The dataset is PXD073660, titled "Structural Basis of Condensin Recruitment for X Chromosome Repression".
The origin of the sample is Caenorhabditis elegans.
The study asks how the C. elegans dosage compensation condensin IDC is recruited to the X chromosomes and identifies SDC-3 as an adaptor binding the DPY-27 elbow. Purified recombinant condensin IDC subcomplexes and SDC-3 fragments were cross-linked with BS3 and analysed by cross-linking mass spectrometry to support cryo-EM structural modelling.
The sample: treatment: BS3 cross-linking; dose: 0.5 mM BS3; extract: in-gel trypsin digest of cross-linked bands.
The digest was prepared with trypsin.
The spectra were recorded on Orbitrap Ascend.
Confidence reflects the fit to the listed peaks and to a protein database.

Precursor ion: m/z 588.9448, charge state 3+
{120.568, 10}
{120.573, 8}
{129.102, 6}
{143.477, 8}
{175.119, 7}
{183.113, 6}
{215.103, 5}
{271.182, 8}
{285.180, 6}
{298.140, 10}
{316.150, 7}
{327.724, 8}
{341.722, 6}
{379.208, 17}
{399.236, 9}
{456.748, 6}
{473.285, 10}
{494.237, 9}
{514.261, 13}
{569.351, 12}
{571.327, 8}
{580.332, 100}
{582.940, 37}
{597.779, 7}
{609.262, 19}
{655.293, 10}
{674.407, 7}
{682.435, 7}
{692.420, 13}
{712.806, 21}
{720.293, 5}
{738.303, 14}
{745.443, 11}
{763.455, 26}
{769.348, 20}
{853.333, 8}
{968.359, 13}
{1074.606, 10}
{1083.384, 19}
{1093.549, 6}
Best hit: [Carbamidomethyl]-KRQVLDDDEDDGFR
Estimated confidence: 0.50
Alternative assignments: K[Carbamidomethyl]RQVLDDDEDDGFR (0.15); other (0.35)
Fragment ions for the leading candidate:
{120.568, 10} [?]
{120.573, 8} [?]
{129.102, 6} [?]
{143.477, 8} [?]
{175.119, 7} [y1]
{183.113, 6} [?]
{215.103, 5} [?]
{271.182, 8} [?]
{285.180, 6} [b4 2+]
{298.140, 10} [?]
{316.150, 7} [?]
{327.724, 8} [?]
{341.722, 6} [b5 2+]
{379.208, 17} [y3]
{399.236, 9} [b6 2+]
{456.748, 6} [b7 2+]
{473.285, 10} [?]
{494.237, 9} [y4]
{514.261, 13} [b8 2+]
{569.351, 12} [b4]
{571.327, 8} [?]
{580.332, 100} [?]
{582.940, 37} [precursor-H2O 3+]
{597.779, 7} [?]
{609.262, 19} [y5]
{655.293, 10} [?]
{674.407, 7} [?]
{682.435, 7} [b5]
{692.420, 13} [?]
{712.806, 21} [?]
{720.293, 5} [y6-H2O]
{738.303, 14} [y6]
{745.443, 11} [?]
{763.455, 26} [?]
{769.348, 20} [?]
{853.333, 8} [y7]
{968.359, 13} [y8]
{1074.606, 10} [?]
{1083.384, 19} [y9]
{1093.549, 6} [?]